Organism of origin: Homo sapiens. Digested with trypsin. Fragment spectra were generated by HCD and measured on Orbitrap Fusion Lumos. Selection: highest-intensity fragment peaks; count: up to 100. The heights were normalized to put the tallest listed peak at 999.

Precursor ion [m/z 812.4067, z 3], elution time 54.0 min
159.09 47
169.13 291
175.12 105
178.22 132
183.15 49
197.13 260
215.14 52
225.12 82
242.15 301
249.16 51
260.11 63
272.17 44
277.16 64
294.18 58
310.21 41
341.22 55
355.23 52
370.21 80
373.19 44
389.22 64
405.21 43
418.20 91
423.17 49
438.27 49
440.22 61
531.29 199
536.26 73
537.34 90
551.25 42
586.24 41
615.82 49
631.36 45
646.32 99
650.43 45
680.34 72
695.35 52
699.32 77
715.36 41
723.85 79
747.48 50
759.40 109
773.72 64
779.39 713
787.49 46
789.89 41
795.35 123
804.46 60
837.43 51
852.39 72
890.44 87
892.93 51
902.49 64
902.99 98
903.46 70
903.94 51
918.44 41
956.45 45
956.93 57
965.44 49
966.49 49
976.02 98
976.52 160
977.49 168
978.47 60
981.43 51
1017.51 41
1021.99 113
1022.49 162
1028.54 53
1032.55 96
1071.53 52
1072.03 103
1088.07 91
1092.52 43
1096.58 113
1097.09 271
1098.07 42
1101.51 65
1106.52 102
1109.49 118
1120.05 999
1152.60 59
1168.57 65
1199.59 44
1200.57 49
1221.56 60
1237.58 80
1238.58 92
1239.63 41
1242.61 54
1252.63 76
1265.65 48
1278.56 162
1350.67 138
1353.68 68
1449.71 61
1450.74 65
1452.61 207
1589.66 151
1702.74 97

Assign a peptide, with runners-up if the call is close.
VPPVLQVLHC(pam)GDESMLDIGGER
Probability: 90%

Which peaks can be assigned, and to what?
a2+ at 169.13, y1+ at 175.12, b2+ at 197.13, b3+ at 294.18, internal-PVL at 310.21, internal-VLQ at 341.22, y4+ at 418.20, internal-PVLQ at 438.27, y5+ at 531.29, internal-PVLQV at 537.34, y6+ at 646.32, internal-PVLQVL at 650.43, y7+ at 759.40, y21+++ at 779.39, y14++ at 795.35, y8+ at 890.44, y17-H2O++ at 956.45, y17-NH3++ at 956.93, y17++ at 965.44, y9+ at 977.49, y18++ at 1021.99, y18++ isotope at 1022.49, y19++ at 1071.53, y19++ isotope at 1072.03, y10+ at 1106.52, y20++ at 1120.05, y21++ at 1168.57, y12+ at 1278.56, y13+ at 1452.61, y14+ at 1589.66, y15+ at 1702.74